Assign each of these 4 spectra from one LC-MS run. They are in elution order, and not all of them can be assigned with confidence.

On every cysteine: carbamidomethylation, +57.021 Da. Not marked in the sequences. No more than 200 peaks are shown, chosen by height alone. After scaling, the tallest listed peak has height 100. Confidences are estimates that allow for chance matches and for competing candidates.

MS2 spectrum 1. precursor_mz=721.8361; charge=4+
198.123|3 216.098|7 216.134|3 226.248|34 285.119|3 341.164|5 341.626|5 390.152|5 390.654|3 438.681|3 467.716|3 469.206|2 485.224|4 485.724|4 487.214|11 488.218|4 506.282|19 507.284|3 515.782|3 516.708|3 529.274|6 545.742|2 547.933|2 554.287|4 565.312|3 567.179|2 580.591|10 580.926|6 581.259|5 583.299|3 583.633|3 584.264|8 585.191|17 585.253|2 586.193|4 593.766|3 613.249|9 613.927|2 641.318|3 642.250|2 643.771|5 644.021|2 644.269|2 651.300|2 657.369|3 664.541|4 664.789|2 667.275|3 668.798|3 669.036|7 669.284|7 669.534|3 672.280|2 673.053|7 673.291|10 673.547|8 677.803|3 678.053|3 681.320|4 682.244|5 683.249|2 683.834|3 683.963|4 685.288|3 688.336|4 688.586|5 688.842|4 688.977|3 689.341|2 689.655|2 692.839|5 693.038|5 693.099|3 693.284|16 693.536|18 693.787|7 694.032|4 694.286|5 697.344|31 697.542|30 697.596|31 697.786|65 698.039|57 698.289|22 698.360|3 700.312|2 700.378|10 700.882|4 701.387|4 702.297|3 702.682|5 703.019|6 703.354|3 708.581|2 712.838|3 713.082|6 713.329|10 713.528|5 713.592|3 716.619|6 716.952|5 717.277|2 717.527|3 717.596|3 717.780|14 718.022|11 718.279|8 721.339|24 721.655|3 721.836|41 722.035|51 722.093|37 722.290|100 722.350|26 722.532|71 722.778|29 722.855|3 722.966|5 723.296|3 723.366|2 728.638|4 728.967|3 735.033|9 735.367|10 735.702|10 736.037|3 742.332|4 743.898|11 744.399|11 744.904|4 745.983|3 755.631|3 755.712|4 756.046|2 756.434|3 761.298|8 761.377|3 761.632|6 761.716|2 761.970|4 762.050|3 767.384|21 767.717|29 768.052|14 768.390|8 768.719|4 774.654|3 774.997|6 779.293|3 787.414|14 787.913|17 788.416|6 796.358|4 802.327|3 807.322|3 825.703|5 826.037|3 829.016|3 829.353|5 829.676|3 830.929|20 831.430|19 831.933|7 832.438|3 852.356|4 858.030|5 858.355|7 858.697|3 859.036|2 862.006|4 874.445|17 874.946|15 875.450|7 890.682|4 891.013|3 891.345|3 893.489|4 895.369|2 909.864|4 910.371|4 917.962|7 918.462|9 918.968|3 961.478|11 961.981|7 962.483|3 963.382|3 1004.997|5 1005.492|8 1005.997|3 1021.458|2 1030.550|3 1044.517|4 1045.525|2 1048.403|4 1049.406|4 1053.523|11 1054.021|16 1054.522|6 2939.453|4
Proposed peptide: SKS(+79.97)SDPPPSSSSSSSGNVVHHVKPAGER
Estimated probability: 50%
Other contenders: SKSS(+79.97)DPPPSSSSSSSGNVVHHVKPAGER (prob. 40%)
The peaks do not settle the modification site.
Annotation, taking the likeliest candidate:
b2-H2O	198.123
b2	216.134
b7-H3PO4 2+	341.164
b6 2+	341.626
b7 2+	390.152
b7 2+ 13C	390.654
b8 2+	438.681
b5-H3PO4	487.214
b5-H3PO4 13C	488.218
y9 2+	515.782
b10-H2O 2+	516.708
y5	529.274
y16 3+	554.287
y10 2+	565.312
b5-H2O	567.179
y17 3+	583.299
y17 3+ 13C	583.633
b6-H3PO4	584.264
b5	585.191
b5 13C	586.193
y19 3+	641.318
y6	657.369
b7-H3PO4	681.320
b6	682.244
b6 13C	683.249
precursor-H3PO4 4+	697.344
precursor-H3PO4 4+ 13C	697.596
y13 2+	700.378
y13 2+ 13C	700.882
y13 2+ 13C2	701.387
y21 3+	702.682
y21 3+ 13C	703.019
y21 3+ 13C2	703.354
precursor 4+	721.836
precursor 4+ 13C	722.093
precursor 4+ 13C2	722.350
y22 3+	735.033
y22 3+ 13C	735.367
y22 3+ 13C2	735.702
y22 3+ 13C3	736.037
y14 2+	743.898
y14 2+ 13C	744.399
y14 2+ 13C2	744.904
y7	756.434
y23 3+	767.384
y23 3+ 13C	767.717
y23 3+ 13C2	768.052
y23 3+ 13C3	768.390
b7	779.293
y15 2+	787.414
y15 2+ 13C	787.913
y15 2+ 13C2	788.416
y16 2+	830.929
y16 2+ 13C	831.430
y16 2+ 13C2	831.933
y16 2+ 13C3	832.438
y17 2+	874.445
y17 2+ 13C	874.946
y17 2+ 13C2	875.450
y8	893.489
y18 2+	917.962
y18 2+ 13C	918.462
y18 2+ 13C2	918.968
y19 2+	961.478
y19 2+ 13C	961.981
y19 2+ 13C2	962.483
b9	963.382
y20 2+	1004.997
y20 2+ 13C	1005.492
y20 2+ 13C2	1005.997
y9	1030.550
y21-H2O 2+	1044.517
y21 2+	1053.523
y21 2+ 13C	1054.021
y21 2+ 13C2	1054.522

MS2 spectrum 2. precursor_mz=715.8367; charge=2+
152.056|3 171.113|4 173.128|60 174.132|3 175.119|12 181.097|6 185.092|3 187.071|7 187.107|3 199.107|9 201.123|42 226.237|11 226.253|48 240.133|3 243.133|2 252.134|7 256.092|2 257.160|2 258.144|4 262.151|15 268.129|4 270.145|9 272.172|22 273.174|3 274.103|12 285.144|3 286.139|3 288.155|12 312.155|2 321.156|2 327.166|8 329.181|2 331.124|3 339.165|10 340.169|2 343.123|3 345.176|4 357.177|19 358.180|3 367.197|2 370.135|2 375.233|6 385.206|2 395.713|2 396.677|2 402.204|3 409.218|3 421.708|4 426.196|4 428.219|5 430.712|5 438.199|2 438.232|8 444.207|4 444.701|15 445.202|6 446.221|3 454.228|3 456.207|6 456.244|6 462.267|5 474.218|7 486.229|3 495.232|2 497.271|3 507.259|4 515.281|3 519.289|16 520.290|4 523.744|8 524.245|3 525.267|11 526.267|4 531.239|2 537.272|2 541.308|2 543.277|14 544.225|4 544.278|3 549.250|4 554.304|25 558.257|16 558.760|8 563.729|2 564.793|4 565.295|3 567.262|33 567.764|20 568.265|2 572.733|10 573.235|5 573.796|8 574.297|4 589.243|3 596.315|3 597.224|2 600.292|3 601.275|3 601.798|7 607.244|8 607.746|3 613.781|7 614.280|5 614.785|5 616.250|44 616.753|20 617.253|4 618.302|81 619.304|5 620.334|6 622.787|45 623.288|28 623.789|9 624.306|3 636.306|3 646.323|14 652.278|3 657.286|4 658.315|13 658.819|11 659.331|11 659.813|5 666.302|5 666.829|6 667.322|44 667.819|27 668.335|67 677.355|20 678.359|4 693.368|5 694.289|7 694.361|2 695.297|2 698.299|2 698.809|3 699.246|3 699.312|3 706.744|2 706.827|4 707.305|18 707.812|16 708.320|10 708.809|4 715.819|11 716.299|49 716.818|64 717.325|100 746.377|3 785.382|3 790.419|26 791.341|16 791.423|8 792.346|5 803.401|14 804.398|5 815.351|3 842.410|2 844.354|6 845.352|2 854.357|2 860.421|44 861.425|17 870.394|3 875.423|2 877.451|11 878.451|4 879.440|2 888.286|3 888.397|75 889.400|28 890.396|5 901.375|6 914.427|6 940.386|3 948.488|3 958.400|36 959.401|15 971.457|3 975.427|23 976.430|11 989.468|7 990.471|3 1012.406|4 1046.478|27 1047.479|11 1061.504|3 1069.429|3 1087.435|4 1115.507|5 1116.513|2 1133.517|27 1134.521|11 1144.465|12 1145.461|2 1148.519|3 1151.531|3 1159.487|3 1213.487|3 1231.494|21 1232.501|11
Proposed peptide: VSPTASPPPASS(+79.97)PR
Estimated probability: 80%
Other contenders: VSPTASPPPAS(+79.97)SPR (prob. 20%)
The peaks do not settle the modification site.
Annotation, taking the likeliest candidate:
y1	175.119
b2	187.107
internal PTA-H2O	252.134
internal SPT-H2O	268.129
internal PTA	270.145
y2	272.172
y2 13C	273.174
internal SPT	286.139
internal SPTA	357.177
internal SPTA 13C	358.180
b4-H2O	367.197
b4	385.206
y8-H3PO4 2+	395.713
b5-H2O	438.232
y8 2+	444.701
y8 2+ 13C	445.202
internal PTASP	454.228
b5	456.244
a6	515.281
b6-H2O	525.267
b6-H2O 13C	526.267
b6	543.277
b6 13C	544.278
y12-H3PO4 2+	573.796
y12-H3PO4 2+ 13C	574.297
y6-H3PO4	596.315
y12-H2O 2+	613.781
y12-H2O 2+ 13C	614.280
y12-H2O 2+ 13C2	614.785
y12 2+	622.787
y12 2+ 13C	623.288
y12 2+ 13C2	623.789
y13 2+	666.302
y7-H3PO4	693.368
y6	694.289
y6 13C	695.297
precursor-H2O 2+	706.827
y8-H3PO4	790.419
y7	791.341
y8-H3PO4 13C	791.423
y7 13C	792.346
y8-H2O	870.394
y9-H3PO4	877.451
y9-H3PO4 13C	878.451
y8	888.397
y8 13C	889.400
y8 13C2	890.396
y10-H3PO4	948.488
y9-NH3	958.400
y9-NH3 13C	959.401
y9	975.427
y9 13C	976.430

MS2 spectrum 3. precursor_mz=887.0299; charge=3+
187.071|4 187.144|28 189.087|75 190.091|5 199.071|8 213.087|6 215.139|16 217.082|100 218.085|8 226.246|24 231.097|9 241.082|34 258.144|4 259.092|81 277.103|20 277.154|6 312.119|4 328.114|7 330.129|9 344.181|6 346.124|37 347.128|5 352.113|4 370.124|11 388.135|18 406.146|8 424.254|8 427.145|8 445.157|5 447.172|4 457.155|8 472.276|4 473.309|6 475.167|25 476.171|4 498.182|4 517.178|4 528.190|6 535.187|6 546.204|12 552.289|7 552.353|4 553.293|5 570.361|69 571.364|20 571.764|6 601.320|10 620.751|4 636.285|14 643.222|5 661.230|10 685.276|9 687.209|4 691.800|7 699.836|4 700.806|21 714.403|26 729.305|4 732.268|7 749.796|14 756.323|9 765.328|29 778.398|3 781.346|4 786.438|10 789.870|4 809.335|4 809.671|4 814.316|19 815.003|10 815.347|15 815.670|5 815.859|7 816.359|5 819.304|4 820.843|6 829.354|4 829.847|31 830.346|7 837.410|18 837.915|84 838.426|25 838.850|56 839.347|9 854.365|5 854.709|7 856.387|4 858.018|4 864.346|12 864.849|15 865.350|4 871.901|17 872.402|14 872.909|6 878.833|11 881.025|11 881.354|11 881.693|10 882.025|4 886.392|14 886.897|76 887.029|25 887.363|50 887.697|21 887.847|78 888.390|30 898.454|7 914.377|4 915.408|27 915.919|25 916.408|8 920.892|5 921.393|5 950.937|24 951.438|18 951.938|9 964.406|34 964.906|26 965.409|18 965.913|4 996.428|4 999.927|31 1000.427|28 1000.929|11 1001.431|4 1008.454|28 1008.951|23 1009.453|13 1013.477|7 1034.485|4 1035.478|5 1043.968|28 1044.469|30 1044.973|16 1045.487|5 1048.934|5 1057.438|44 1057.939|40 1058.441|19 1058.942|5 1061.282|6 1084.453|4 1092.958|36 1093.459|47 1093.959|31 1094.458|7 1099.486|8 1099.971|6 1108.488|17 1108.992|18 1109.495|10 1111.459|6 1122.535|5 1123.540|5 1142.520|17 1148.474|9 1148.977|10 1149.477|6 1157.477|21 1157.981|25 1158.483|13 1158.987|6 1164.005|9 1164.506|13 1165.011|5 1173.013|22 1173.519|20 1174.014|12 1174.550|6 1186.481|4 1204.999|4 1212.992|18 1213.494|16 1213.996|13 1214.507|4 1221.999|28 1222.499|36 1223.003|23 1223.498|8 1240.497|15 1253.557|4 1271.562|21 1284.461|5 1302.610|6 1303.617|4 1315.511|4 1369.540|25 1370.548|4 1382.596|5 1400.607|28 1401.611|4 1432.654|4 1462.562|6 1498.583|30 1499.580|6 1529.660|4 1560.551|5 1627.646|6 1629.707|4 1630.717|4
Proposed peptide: SEEEADASIS(+79.97)EEEEEESEPPTKK
Estimated probability: 95%
Calculated monoisotopic mass: 2658.0593 Da
Error: +3.2 ppm
Share of listed intensity explained: 60%
Bonds covered: 13 of 22
Annotation:
internal AD	187.071
a2	189.087
a2 13C	190.091
b2-H2O	199.071
b2	217.082
b2 13C	218.085
internal EE-CO	231.097
internal EE-H2O	241.082
internal EE	259.092
internal EEA-H2O	312.119
b3-H2O	328.114
internal EEA	330.129
b3	346.124
b3 13C	347.128
internal EEE-H2O	370.124
internal EEE	388.135
internal PPTK	424.254
internal EEAD	445.157
a4	447.172
b4-H2O	457.155
y4	473.309
b4	475.167
b4 13C	476.171
internal EEEE	517.178
b5-H2O	528.190
b5	546.204
y5-H2O	552.353
y5	570.361
y5 13C	571.364
b6-H2O	643.222
b6	661.230
b7	732.268
y7	786.438
y21 3+	815.003
b8	819.304
precursor-H3PO4 3+	854.365
y22 3+	858.018
y14 2+	864.346
y14 2+ 13C	864.849
y14 2+ 13C2	865.350
y15-H3PO4 2+	871.901
y15-H3PO4 2+ 13C	872.402
y15-H3PO4 2+ 13C2	872.909
precursor-H2O 3+	881.025
precursor-H2O 3+ 13C	881.354
precursor-H2O 3+ 13C2	881.693
precursor-H2O 3+ 13C3	882.025
precursor 3+	887.029
precursor 3+ 13C	887.363
precursor 3+ 13C2	887.697
y8-NH3	898.454
b9-H2O	914.377
y15 2+	920.892
y15 2+ 13C	921.393
y17-H3PO4 2+	950.937
y17-H3PO4 2+ 13C	951.438
y17-H3PO4 2+ 13C2	951.938
y16 2+	964.406
y16 2+ 13C	964.906
y16 2+ 13C2	965.409
y16 2+ 13C3	965.913
y17 2+	999.927
y17 2+ 13C	1000.427
y17 2+ 13C2	1000.929
y17 2+ 13C3	1001.431
y18-H3PO4 2+	1008.454
y18-H3PO4 2+ 13C	1008.951
y18-H3PO4 2+ 13C2	1009.453
y19-H3PO4 2+	1043.968
y19-H3PO4 2+ 13C	1044.469
y19-H3PO4 2+ 13C2	1044.973
y18-NH3 2+	1048.934
y18 2+	1057.438
y18 2+ 13C	1057.939
y18 2+ 13C2	1058.441
y18 2+ 13C3	1058.942
y19-NH3 2+	1084.453
y19 2+	1092.958
y19 2+ 13C	1093.459
y19 2+ 13C2	1093.959
y19 2+ 13C3	1094.458
y20-H3PO4 2+	1108.488
y20-H3PO4 2+ 13C	1108.992
y20-H3PO4 2+ 13C2	1109.495
y20-H2O 2+	1148.474
y20-H2O 2+ 13C	1148.977
y20-H2O 2+ 13C2	1149.477
y20 2+	1157.477
y20 2+ 13C	1157.981
y20 2+ 13C2	1158.483
y20 2+ 13C3	1158.987
y21-H3PO4 2+	1173.013
y21-H3PO4 2+ 13C	1173.519
y21-H3PO4 2+ 13C2	1174.014
y21-H2O 2+	1212.992
y21-H2O 2+ 13C	1213.494
y21-H2O 2+ 13C2	1213.996
y21-H2O 2+ 13C3	1214.507
y21 2+	1221.999
y21 2+ 13C	1222.499
y21 2+ 13C2	1223.003
y21 2+ 13C3	1223.498
y11	1302.610
y11 13C	1303.617
y14-H3PO4	1629.707
y14-H3PO4 13C	1630.717

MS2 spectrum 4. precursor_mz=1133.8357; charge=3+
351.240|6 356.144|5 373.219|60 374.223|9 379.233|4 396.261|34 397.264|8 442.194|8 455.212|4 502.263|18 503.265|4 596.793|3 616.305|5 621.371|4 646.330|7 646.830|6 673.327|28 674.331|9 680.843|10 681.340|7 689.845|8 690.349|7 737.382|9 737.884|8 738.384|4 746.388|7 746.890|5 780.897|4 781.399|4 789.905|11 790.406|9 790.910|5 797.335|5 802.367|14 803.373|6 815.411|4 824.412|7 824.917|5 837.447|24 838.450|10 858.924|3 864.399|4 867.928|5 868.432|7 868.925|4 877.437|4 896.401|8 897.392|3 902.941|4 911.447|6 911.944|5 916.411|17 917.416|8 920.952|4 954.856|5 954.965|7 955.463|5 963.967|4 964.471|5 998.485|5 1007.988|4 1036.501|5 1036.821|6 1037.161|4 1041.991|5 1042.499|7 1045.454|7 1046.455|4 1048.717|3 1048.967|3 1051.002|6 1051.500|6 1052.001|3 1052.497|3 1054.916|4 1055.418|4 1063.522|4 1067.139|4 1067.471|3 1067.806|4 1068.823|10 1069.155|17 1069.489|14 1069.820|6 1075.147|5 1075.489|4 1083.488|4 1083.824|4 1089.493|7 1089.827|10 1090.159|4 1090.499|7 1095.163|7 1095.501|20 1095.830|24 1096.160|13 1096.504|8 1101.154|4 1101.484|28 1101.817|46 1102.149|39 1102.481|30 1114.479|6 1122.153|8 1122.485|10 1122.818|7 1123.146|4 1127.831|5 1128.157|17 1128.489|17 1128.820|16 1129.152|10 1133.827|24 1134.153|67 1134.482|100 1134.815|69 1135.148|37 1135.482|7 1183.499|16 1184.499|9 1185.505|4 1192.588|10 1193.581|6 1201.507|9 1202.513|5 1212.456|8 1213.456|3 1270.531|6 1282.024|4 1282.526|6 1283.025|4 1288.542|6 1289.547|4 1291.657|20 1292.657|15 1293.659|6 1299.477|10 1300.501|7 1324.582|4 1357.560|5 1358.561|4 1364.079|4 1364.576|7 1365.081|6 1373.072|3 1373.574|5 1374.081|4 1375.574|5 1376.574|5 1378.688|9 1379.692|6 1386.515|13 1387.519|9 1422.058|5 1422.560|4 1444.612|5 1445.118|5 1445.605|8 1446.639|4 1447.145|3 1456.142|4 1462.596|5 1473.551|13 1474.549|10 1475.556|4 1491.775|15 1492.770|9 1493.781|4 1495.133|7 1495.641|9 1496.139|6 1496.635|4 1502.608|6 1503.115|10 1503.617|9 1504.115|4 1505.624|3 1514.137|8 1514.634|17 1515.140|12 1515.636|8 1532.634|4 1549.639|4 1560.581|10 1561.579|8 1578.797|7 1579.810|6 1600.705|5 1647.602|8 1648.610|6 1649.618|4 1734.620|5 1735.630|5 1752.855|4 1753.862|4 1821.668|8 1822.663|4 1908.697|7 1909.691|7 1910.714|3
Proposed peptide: KAPVPQSEPEEVSLSSSSSSSSS(+79.97)ENEGNEPTR
Estimated probability: 90%
Calculated monoisotopic mass: 3398.4635 Da
Error: +6.4 ppm
Share of listed intensity explained: 67%
Bonds covered: 21 of 31
Annotation:
internal EPE	356.144
y3	373.219
y3 13C	374.223
b4-NH3	379.233
b4	396.261
b4 13C	397.264
internal PQSE	442.194
internal PEEV	455.212
y4	502.263
y4 13C	503.265
b11 2+	596.793
y5	616.305
b6	621.371
b12 2+	646.330
b12 2+ 13C	646.830
y6	673.327
y6 13C	674.331
b13-H2O 2+	680.843
b13-H2O 2+ 13C	681.340
b13 2+	689.845
b13 2+ 13C	690.349
b14-H2O 2+	737.382
b14-H2O 2+ 13C	737.884
b14-H2O 2+ 13C2	738.384
b14 2+	746.388
b14 2+ 13C	746.890
b15-H2O 2+	780.897
b15-H2O 2+ 13C	781.399
b15 2+	789.905
b15 2+ 13C	790.406
b15 2+ 13C2	790.910
y7	802.367
y7 13C	803.373
b16-H2O 2+	824.412
b16-H2O 2+ 13C	824.917
b8	837.447
b8 13C	838.450
b17-H2O 2+	867.928
b17-NH3 2+	868.432
b18-H2O 2+	911.447
b18-H2O 2+ 13C	911.944
y8	916.411
y8 13C	917.416
y18 2+	954.856
b19-H2O 2+	954.965
b19-H2O 2+ 13C	955.463
b19 2+	963.967
b19 2+ 13C	964.471
b20-H2O 2+	998.485
b21-H2O 2+	1041.991
b21-NH3 2+	1042.499
y9	1045.454
y9 13C	1046.455
b21 2+	1051.002
b21 2+ 13C	1051.500
b21 2+ 13C2	1052.001
b21 2+ 13C3	1052.497
y20 2+	1054.916
y20 2+ 13C	1055.418
y10-H3PO4	1114.479
precursor-H2O 3+	1127.831
precursor-NH3 3+	1128.157
precursor-NH3 3+ 13C	1128.489
precursor-NH3 3+ 13C2	1128.820
precursor-NH3 3+ 13C3	1129.152
precursor 3+	1133.827
precursor 3+ 13C	1134.153
precursor 3+ 13C2	1134.482
precursor 3+ 13C3	1134.815
b11	1192.588
b11 13C	1193.581
y11-H3PO4	1201.507
y11-H3PO4 13C	1202.513
y10	1212.456
y10 13C	1213.456
y24 2+	1282.024
y24 2+ 13C	1282.526
y24 2+ 13C2	1283.025
y12-H3PO4	1288.542
y12-H3PO4 13C	1289.547
b12	1291.657
b12 13C	1292.657
b12 13C2	1293.659
y11	1299.477
b26 2+	1364.079
b26 2+ 13C	1364.576
b26 2+ 13C2	1365.081
y13-H3PO4	1375.574
y13-H3PO4 13C	1376.574
b13	1378.688
b13 13C	1379.692
y12	1386.515
y12 13C	1387.519
y14-H3PO4	1462.596
y13	1473.551
y13 13C	1474.549
y13 13C2	1475.556
b14	1491.775
b14 13C	1492.770
b14 13C2	1493.781
y28 2+	1502.608
y28 2+ 13C	1503.115
y28 2+ 13C2	1503.617
y28 2+ 13C3	1504.115
b29-NH3 2+	1505.624
b29 2+	1514.137
b29 2+ 13C	1514.634
b29 2+ 13C2	1515.140
b29 2+ 13C3	1515.636
y15-H3PO4	1549.639
y14	1560.581
y14 13C	1561.579
b15	1578.797
b15 13C	1579.810
y15	1647.602
y15 13C	1648.610
y15 13C2	1649.618
b17	1752.855
b17 13C	1753.862
y17	1821.668
y17 13C	1822.663
y18	1908.697
y18 13C	1909.691

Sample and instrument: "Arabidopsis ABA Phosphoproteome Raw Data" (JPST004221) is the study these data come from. The analysed material came from Arabidopsis thaliana. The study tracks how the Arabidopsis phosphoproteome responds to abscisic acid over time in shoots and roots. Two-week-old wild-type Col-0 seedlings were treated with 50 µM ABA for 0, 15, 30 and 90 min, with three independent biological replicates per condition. Sample details: strain: Col-0; genotype: wild type; material: root; treatment: abscisic acid (ABA); dose: 50 µM; time: 0 min; extract: phosphopeptide enrichment (HAMMOC). Digestion of the proteins employed trypsin. MS2 spectra: HCD, acquired on Q Exactive.